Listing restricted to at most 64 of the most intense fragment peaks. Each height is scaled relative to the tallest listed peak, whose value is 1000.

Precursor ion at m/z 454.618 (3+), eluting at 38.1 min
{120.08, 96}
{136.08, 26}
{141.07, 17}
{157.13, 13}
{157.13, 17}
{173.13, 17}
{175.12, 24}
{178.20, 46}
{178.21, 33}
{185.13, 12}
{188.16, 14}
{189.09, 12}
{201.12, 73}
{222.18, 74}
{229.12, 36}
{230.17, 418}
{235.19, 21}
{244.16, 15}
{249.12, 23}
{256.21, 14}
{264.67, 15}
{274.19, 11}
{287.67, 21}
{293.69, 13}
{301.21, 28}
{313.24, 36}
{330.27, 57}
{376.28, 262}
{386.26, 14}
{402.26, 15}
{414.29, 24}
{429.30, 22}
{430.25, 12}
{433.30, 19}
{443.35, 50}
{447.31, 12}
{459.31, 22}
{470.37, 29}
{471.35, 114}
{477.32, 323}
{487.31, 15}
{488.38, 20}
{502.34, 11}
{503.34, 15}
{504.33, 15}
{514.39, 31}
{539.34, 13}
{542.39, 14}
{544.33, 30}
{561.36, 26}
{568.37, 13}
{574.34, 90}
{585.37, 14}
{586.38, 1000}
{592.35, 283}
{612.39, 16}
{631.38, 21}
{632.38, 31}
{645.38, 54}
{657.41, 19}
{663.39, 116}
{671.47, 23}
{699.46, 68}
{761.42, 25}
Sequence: K(tmt)LDLADTK(tmt) 85%; alternatively (tmt)-KLDLADTK(tmt) 5%
Modified residues: a TMT 6/10/11-plex tag on K1 and a TMT 6/10/11-plex tag on K8
Intensity explained: 75%
Bonds covered: 6 of 7
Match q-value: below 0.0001
Protein: Retinol dehydrogenase 11 (Rdh11, Q9QYF1)
Protein positions: 95-102
Species: Mus musculus
Fragment annotation, assuming the first: 376.28 y1, 477.32 y2, 592.35 y3, 663.39 y4, 471.35 b2, 586.38 b3, 293.69 b3^2, 699.46 b4, 459.31 y2-H2O, 574.34 y3-H2O, 287.67 y3-H2O^2, 645.38 y4-H2O, 568.37 b3-H2O, 330.27 a1, 443.35 a2, 671.47 a4, 157.13 LA-CO internal, 185.13 LA internal, 201.12 LD-CO internal, 229.12 LD internal, 230.17 intact tag

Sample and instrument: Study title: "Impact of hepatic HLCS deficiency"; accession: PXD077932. Sample source (organism): Mus musculus. The proteins were cleaved with trypsin. How were the spectra acquired? On Orbitrap Fusion Lumos, using HCD.